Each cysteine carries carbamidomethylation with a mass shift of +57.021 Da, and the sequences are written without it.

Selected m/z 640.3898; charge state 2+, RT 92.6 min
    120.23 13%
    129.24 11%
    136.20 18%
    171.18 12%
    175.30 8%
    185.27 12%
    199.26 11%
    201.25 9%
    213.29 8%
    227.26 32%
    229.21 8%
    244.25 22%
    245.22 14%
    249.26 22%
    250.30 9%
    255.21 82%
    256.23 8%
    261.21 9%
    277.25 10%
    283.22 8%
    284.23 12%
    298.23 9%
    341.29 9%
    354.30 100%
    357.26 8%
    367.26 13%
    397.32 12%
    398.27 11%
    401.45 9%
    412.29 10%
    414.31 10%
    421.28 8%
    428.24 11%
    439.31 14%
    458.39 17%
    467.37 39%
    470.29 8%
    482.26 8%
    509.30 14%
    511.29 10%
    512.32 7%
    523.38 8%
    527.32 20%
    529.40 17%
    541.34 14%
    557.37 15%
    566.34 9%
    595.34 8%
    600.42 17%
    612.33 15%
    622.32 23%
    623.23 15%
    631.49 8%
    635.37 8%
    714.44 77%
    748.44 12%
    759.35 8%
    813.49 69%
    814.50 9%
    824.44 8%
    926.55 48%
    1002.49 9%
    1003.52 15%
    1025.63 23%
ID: (+26.02)-LDVLVNAAGILR - 0.90
Mods: an acetaldehyde adduct on the N-terminus
Monoisotopic mass: 1278.7660 Da
Share of listed intensity explained: 53%
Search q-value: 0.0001
Observed mass: 1278.765 Da
Order not shown by the fragments: L1-D2
Peak identities:
    120.23 13% (n/a)
    129.24 11% (n/a)
    136.20 18% (n/a)
    171.18 12% (n/a)
    175.30 8% (y1)
    185.27 12% (n/a)
    199.26 11% (n/a)
    201.25 9% (n/a)
    213.29 8% (n/a)
    227.26 32% (a2)
    229.21 8% (n/a)
    244.25 22% (n/a)
    245.22 14% (n/a)
    249.26 22% (n/a)
    250.30 9% (n/a)
    255.21 82% (b2)
    256.23 8% (n/a)
    261.21 9% (n/a)
    277.25 10% (n/a)
    283.22 8% (n/a)
    284.23 12% (n/a)
    298.23 9% (n/a)
    341.29 9% (n/a)
    354.30 100% (b3)
    357.26 8% (n/a)
    367.26 13% (n/a)
    397.32 12% (n/a)
    398.27 11% (n/a)
    401.45 9% (y3)
    412.29 10% (n/a)
    414.31 10% (n/a)
    421.28 8% (n/a)
    428.24 11% (n/a)
    439.31 14% (a4)
    458.39 17% (y4)
    467.37 39% (b4)
    470.29 8% (n/a)
    482.26 8% (n/a)
    509.30 14% (n/a)
    511.29 10% (y5-18)
    512.32 7% (n/a)
    523.38 8% (n/a)
    527.32 20% (n/a)
    529.40 17% (y5)
    541.34 14% (n/a)
    557.37 15% (n/a)
    566.34 9% (b5)
    595.34 8% (n/a)
    600.42 17% (y6)
    612.33 15% (n/a)
    622.32 23% (n/a)
    623.23 15% (n/a)
    631.49 8% (precursor-18^2+)
    635.37 8% (n/a)
    714.44 77% (y7)
    748.44 12% (n/a)
    759.35 8% (n/a)
    813.49 69% (y8)
    814.50 9% (y8 isotope)
    824.44 8% (n/a)
    926.55 48% (y9)
    1002.49 9% (n/a)
    1003.52 15% (n/a)
    1025.63 23% (y10)

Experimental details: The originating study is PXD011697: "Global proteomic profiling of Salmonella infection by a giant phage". In terms of species, the sample is from Salmonella phage SPN3US. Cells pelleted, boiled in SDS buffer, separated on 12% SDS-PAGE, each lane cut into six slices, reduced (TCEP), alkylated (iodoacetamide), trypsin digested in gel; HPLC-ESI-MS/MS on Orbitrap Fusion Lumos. Sample details: material: cells; medium: M9CA medium with glucose. For digestion, trypsin was used. Measurements were performed with Orbitrap Fusion Lumos as the instrument. MS2 resolution: low (0.5 m/z tolerance).